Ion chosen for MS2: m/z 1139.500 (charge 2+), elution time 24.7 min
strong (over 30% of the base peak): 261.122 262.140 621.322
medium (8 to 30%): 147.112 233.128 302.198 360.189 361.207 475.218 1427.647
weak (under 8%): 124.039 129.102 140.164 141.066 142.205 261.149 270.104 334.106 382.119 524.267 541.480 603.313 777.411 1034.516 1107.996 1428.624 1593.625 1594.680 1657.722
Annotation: y5 621.322, y2 262.140, PY internal 261.122, y3 361.207, PYVD internal 475.218, PY-CO internal 233.128, y1 147.112, VPY internal 360.189, y4 524.267, y5-H2O 603.313, y1-H2O 129.102, y10 1034.516, y7 777.411, b2-CH4SO 141.066, b3 334.106
Sequence: GM[Oxidation]EETEGTNAAHGEAGVPYVDK
Conf.: 90%
PTMs: oxidation on M2 | Theoretical neutral mass: 2276.9856 Da | Matched intensity: 79% | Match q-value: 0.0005 | Measured neutral mass: 2276.985 Da | Order not fixed by the main ion series: G1-E3, E4-H12, G13-A15, G16-V17

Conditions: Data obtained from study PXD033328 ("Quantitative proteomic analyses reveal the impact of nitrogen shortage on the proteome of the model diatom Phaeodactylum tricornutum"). Origin (species): Phaeodactylum tricornutum. Recorded for this sample: strain: Pt1 CCMP2561; material: cells; time: 7 days. For digestion, trypsin was used. Instrument: Q Exactive HF; fragmentation: HCD.